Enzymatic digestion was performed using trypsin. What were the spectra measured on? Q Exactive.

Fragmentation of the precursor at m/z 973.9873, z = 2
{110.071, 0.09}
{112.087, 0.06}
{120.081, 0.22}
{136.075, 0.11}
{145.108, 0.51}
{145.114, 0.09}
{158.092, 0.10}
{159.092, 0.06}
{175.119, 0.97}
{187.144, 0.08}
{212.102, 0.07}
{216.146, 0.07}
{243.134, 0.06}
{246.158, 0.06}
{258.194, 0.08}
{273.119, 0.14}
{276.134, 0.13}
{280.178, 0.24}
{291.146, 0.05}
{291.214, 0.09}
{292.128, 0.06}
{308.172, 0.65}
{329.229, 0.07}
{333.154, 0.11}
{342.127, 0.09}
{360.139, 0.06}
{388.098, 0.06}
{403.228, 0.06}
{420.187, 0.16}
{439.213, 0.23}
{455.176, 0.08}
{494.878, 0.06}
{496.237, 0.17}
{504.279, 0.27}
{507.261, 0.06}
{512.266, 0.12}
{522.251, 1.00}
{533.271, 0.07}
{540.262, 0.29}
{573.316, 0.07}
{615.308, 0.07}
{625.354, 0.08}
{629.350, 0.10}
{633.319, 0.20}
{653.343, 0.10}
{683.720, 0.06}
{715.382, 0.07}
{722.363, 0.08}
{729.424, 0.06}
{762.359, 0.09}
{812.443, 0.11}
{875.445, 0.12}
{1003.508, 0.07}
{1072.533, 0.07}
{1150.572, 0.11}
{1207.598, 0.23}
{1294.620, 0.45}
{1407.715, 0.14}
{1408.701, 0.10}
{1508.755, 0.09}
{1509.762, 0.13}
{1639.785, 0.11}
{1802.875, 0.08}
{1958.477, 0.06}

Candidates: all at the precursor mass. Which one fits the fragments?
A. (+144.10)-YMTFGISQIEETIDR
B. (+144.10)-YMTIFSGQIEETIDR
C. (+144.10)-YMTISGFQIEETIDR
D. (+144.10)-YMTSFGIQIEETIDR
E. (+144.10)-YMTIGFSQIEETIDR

Option C: (+144.10)-YMTISGFQIEETIDR. Matched b and y ions stand at 14 for A, 16 for B, 18 for C, 14 for D and 16 for E.

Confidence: very high, 99%
What each peak is:
  112.087 immonium R-NH3
  120.081 immonium F
  136.075 immonium Y
  145.108 whole tag
  158.092 y1-NH3
  175.119 y1
  243.134 int. IE
  273.119 y2-NH3
  276.134 int. FQ
  280.178 a1
  292.128 int. SGF
  308.172 b1
  333.154 int. GFQ
  342.127 int. EET-H2O
  360.139 int. EET
  403.228 y3
  420.187 int. SGFQ
  439.213 b2
  504.279 y4
  512.266 a3
  522.251 b3-H2O
  540.262 b3
  615.308 y5-H2O
  633.319 y5
  653.343 b4
  722.363 b5-H2O
  762.359 y6
  875.445 y7
  1003.508 y8
  1072.533 b8
  1150.572 y9
  1207.598 y10
  1294.620 y11
  1407.715 y12
  1508.755 y13
  1509.762 y13 13C
  1639.785 y14